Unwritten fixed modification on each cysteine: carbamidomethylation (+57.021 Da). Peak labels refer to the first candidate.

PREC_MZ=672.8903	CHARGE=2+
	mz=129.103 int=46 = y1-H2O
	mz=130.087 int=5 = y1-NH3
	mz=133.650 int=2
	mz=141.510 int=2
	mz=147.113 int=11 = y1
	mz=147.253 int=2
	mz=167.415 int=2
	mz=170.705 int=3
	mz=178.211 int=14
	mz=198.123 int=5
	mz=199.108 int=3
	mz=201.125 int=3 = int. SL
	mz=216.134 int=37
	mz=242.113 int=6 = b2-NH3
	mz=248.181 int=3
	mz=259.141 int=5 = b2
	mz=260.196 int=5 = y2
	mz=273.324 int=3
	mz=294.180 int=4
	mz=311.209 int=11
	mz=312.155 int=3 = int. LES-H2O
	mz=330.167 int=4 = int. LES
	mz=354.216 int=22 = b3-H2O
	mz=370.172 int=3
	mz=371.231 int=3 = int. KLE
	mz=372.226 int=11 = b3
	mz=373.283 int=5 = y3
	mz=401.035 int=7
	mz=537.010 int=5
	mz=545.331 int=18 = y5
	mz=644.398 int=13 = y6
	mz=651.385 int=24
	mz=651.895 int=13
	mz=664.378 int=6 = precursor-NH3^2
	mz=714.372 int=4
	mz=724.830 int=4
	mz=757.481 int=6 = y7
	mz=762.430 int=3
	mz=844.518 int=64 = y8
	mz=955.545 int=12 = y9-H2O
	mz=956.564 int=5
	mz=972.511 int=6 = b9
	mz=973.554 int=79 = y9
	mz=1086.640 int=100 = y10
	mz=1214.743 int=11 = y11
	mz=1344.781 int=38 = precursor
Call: (+43.01)-SKLESLVGDLIK - fair
Precursor neutral mass: 1343.766 Da

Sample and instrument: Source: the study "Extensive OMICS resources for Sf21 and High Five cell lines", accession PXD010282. Species listed for the study: Spodoptera frugiperda and Trichoplusia ni. The sample: strain: High Five; material: cells; extract: tryptic peptides, high pH reversed-phase prefractionated; method: MaxQuant Andromeda peak list, HCD FTMS. Protease used: trypsin. Fragments with a clear isotope pattern were recalculated as singly charged ions.